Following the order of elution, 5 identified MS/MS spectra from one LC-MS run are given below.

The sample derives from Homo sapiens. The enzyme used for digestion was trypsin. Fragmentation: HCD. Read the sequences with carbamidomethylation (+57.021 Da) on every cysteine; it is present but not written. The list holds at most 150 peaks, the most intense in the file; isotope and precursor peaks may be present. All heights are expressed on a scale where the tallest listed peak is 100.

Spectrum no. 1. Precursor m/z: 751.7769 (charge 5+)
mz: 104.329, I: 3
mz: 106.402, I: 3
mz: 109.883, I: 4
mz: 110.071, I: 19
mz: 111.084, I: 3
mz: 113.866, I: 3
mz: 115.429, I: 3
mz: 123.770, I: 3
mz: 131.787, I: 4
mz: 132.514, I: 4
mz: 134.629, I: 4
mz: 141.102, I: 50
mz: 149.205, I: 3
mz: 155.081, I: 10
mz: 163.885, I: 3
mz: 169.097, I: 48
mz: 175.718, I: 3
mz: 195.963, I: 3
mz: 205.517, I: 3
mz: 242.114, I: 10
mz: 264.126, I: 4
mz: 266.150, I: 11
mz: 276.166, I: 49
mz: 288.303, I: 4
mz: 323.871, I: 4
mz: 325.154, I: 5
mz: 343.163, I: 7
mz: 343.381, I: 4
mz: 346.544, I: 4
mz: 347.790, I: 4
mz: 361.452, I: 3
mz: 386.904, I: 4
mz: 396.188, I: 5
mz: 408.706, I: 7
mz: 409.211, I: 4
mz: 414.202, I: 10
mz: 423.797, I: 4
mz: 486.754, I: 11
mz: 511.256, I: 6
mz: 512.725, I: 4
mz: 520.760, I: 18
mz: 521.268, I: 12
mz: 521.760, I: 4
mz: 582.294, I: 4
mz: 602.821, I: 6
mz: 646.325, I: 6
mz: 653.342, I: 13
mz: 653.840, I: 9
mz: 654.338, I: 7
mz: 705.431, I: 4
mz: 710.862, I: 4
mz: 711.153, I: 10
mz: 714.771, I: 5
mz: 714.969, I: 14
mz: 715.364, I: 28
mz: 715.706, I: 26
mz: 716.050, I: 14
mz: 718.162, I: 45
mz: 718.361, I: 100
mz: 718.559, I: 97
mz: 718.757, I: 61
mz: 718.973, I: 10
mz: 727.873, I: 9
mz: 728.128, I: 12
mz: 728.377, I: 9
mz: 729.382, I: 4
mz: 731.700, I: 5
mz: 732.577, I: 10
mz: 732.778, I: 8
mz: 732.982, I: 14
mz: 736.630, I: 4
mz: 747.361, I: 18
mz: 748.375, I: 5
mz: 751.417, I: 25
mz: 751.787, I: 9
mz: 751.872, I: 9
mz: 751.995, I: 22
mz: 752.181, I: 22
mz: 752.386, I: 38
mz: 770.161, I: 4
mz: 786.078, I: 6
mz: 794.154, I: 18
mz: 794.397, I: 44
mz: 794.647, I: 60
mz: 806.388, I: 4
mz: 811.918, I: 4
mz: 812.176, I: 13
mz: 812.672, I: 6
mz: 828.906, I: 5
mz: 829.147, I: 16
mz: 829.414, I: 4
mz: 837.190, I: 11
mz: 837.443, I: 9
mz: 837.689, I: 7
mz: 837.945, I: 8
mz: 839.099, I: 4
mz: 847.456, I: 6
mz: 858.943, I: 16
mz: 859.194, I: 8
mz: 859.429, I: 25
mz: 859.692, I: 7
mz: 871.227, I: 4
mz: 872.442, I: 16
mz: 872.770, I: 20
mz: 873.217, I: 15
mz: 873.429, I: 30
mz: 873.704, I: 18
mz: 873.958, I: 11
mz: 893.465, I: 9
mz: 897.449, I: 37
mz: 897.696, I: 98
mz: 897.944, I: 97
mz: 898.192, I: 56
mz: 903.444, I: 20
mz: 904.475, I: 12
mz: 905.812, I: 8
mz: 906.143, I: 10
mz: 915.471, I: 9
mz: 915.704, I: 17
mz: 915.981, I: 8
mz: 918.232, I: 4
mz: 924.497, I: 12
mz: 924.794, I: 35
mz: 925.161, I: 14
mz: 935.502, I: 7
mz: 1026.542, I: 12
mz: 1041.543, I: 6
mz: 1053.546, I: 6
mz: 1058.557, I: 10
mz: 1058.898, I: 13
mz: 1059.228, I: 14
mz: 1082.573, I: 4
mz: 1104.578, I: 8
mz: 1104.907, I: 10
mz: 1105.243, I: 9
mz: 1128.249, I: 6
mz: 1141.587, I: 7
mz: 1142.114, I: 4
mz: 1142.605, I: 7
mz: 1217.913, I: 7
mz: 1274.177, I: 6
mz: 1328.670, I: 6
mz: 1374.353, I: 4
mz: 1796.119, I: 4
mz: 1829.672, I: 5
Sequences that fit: {"PAPGSTAPPAHGVTSAPDTRPAPGSTAPPAHGVTSAPDTR": "probable"}
Calculated monoisotopic mass: 3753.8459 Da; Precursor mass error: +0.6 ppm; Backbone bonds with an ion: 14 of 39; From protein: Mucin-1 (MUC1, P15941)
What each peak is: imm H at 110.071; a2 at 141.102; b2 at 169.097; int. PGS at 242.114; b3 at 266.150; y2 at 276.166; int. PGST at 343.163; int. PGSTA at 414.202; b6 at 511.256; y10^2 at 520.760; b12^2 at 521.268; b7 at 582.294; y6 at 646.325; y13^2 at 653.342; y13^2 M+1 at 653.840; y13^2 M+2 at 654.338; y22^3 at 715.364; y38^5 at 718.162; y38^5 M+1 at 718.361; y38^5 M+2 at 718.559; y38^5 M+3 at 718.757; y7 at 747.361; precursor-NH3^5 at 748.375; b18^2 at 806.388; y27^3 at 872.442; y27^3 M+1 at 872.770; y9 at 903.444; b15 at 1328.670

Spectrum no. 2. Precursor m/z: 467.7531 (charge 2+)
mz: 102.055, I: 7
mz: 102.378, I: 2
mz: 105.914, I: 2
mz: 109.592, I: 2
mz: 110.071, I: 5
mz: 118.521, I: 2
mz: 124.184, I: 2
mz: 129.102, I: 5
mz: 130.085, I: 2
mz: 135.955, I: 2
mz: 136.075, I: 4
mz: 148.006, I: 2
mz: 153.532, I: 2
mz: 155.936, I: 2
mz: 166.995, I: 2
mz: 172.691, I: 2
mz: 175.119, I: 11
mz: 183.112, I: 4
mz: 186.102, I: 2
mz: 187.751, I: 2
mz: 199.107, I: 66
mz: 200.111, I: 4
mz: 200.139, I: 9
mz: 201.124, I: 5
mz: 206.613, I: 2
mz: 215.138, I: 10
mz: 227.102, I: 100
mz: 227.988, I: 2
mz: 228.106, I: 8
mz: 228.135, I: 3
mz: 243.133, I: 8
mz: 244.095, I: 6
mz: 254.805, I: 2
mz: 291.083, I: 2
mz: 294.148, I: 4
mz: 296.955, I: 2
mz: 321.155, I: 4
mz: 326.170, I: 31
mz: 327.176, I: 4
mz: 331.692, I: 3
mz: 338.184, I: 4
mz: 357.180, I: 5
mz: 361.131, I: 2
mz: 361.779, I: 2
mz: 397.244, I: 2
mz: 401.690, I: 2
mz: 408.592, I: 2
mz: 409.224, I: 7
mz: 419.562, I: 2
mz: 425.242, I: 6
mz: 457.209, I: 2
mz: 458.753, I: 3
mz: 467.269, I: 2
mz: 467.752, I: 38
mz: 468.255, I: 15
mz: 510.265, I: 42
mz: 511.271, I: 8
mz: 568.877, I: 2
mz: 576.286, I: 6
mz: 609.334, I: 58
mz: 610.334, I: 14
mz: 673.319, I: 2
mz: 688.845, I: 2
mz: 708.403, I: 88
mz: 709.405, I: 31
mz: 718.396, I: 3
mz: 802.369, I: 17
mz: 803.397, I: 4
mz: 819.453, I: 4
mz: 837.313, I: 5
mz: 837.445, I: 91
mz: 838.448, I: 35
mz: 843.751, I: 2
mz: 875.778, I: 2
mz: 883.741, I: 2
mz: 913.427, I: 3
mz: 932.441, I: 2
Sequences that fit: {"PEVVTAYR": "confident"}
Calculated monoisotopic mass: 933.4920 Da; Precursor mass error: -0.4 ppm; Backbone bonds with an ion: 6 of 7
What each peak is: imm E at 102.055; imm Y at 136.075; y1 at 175.119; int. VT-H2O at 183.112; a2 at 199.107; a2 M+1 at 200.111; int. VT at 201.124; b2 at 227.102; b2 M+1 at 228.106; y2-NH3 at 321.155; b3 at 326.170; b3 M+1 at 327.176; y2 at 338.184; a4 at 397.244; b4 at 425.242; precursor^2 at 467.752; precursor^2 M+1 at 468.255; y4 at 510.265; y4 M+1 at 511.271; y5 at 609.334; y5 M+1 at 610.334; y6 at 708.403; y6 M+1 at 709.405; y7 at 837.445; y7 M+1 at 838.448

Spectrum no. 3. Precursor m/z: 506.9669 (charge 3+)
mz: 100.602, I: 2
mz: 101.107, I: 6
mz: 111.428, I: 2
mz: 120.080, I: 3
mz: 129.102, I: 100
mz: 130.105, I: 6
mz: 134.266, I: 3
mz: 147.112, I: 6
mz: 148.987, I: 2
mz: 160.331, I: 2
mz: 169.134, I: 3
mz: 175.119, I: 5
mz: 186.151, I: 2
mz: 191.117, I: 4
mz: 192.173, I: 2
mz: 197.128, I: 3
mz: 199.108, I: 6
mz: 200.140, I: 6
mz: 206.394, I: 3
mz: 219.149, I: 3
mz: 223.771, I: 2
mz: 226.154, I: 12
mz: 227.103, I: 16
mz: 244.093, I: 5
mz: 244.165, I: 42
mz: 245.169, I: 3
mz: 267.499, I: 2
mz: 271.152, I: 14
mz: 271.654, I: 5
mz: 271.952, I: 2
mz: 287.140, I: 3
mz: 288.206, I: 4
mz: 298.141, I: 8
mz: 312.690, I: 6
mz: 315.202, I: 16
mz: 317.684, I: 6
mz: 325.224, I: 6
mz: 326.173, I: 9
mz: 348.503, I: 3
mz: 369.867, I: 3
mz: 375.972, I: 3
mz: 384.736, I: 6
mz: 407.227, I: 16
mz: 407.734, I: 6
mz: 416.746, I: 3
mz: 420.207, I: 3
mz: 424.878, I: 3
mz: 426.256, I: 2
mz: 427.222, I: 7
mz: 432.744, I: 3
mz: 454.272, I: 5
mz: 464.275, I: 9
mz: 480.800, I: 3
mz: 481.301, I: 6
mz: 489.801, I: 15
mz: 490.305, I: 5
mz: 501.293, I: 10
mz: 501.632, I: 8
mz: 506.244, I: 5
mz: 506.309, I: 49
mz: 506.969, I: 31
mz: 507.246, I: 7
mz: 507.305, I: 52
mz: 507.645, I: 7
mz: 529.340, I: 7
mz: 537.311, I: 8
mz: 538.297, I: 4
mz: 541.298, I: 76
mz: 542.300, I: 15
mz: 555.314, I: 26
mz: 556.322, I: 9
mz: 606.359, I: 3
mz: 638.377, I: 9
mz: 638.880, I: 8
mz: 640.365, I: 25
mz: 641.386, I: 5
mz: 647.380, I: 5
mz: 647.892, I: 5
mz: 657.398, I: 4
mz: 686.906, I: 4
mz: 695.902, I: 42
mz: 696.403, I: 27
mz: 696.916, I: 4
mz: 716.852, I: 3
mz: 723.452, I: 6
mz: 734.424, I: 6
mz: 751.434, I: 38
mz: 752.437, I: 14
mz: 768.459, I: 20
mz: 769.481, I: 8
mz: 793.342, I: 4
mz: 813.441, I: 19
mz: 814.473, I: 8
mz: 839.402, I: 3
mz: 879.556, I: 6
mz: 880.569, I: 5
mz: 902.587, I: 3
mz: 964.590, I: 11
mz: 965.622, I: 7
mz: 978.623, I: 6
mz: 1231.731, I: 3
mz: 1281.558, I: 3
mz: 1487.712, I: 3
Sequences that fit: {"KPEVTPVKVPEAPK": "confident"}
Calculated monoisotopic mass: 1517.8817 Da; Precursor mass error: -1.9 ppm; Backbone bonds with an ion: 10 of 13; From protein: Titin (TTN, Q8WZ42); Position in protein: 11528-11541
What each peak is: a1 at 101.107; y1-H2O at 129.102; y1-H2O M+1 at 130.105; y1 at 147.112; int. PV-CO at 169.134; int. PV at 197.128; int. TP at 199.108; b2 at 226.154; int. PE at 227.103; y2 at 244.165; y2 M+1 at 245.169; y5^2 at 271.152; y5^2 M+1 at 271.654; int. PEA at 298.141; y3 at 315.202; b6-H2O^2 at 317.684; int. PVK at 325.224; int. PEV at 326.173; y7^2 at 384.736; y4-NH3 at 427.222; b4 at 454.272; b9-H2O^2 at 480.800; b9^2 at 489.801; b9^2 M+1 at 490.305; precursor-NH3^3 at 501.293; precursor-NH3^3 M+1 at 501.632; precursor^3 at 506.969; precursor^3 M+1 at 507.305; b5-H2O at 537.311; b5-NH3 at 538.297; y5 at 541.298; y5 M+1 at 542.300; b5 at 555.314; b5 M+1 at 556.322; b12^2 at 638.377; b12^2 M+1 at 638.880; y6 at 640.365; y12^2 at 647.380; b13^2 at 686.906; y13^2 at 695.902; y13^2 M+1 at 696.403; b7 at 751.434; b7 M+1 at 752.437; y7 at 768.459; y9 at 964.590

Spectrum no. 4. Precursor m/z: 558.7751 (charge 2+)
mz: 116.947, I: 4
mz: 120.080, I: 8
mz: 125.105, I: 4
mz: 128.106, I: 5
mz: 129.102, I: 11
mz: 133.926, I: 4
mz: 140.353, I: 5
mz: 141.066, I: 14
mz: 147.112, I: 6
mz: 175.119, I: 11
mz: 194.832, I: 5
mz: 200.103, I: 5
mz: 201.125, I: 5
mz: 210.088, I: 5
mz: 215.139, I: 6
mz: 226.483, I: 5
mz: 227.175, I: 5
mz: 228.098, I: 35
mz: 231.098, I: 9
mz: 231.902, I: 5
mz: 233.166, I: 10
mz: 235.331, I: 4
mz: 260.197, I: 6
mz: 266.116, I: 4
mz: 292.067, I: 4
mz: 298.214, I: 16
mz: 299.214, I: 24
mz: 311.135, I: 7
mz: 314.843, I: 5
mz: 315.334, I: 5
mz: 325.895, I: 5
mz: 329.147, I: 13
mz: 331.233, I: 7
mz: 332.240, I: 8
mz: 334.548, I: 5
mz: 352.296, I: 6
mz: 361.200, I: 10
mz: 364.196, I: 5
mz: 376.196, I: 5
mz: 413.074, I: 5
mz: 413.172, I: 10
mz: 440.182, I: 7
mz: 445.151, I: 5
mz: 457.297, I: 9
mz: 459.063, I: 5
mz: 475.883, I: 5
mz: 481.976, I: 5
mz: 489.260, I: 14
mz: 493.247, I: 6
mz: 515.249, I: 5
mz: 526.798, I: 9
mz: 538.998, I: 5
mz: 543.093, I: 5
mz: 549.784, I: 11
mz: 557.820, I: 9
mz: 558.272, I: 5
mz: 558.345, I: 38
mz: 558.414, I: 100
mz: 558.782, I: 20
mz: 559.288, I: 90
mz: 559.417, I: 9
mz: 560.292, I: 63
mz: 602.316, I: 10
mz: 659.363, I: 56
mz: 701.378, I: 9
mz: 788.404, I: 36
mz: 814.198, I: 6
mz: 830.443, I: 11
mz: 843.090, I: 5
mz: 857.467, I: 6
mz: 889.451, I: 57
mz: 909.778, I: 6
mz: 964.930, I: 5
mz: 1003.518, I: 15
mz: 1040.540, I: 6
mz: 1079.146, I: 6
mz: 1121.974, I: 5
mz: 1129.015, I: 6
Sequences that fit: {"[+42.0106]-ANTEVAQWR": "confident"}
Calculated monoisotopic mass: 1115.5360 Da; Precursor mass error: -0.3 ppm; Backbone bonds with an ion: 6 of 8; From protein: Myosin-2 (MYH2, Q9UKX2); Position in protein: 1370-1378
What each peak is: y1 at 175.119; a2 at 200.103; b2-H2O at 210.088; b2 at 228.098; int. TE at 231.098; b3-H2O at 311.135; b3 at 329.147; y2 at 361.200; b4-H2O at 440.182; y3 at 489.260; y8-H2O^2 at 493.247; y5 at 659.363; y6 at 788.404; y7 at 889.451

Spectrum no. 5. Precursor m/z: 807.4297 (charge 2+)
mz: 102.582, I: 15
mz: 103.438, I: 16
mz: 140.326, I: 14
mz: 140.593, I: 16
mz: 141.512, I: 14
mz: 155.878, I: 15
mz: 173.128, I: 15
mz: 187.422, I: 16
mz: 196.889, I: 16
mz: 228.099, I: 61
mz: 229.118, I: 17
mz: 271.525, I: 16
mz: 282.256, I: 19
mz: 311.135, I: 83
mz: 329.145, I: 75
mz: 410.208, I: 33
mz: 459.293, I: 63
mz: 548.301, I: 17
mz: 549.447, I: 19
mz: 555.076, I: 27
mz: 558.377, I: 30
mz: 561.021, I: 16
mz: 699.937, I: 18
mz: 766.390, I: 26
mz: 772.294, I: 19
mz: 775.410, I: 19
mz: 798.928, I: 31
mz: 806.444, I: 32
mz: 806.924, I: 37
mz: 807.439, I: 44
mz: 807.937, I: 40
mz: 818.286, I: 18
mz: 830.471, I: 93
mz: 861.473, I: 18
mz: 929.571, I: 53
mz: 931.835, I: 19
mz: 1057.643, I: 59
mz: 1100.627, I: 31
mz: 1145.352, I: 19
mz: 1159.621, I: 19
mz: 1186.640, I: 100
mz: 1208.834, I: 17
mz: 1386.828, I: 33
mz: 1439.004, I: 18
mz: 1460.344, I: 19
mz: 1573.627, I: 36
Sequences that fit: {"[+42.0106]-GQTVEQVSNAVGALAK": "probable"}
Calculated monoisotopic mass: 1612.8420 Da; Precursor mass error: +1.7 ppm; Backbone bonds with an ion: 5 of 15; From protein: Myosin-2 (MYH2, Q9UKX2); Position in protein: 417-432
What each peak is: b2 at 228.099; int. VE at 229.118; b3-H2O at 311.135; b3 at 329.145; y5 at 459.293; y9 at 830.471; y12 at 1186.640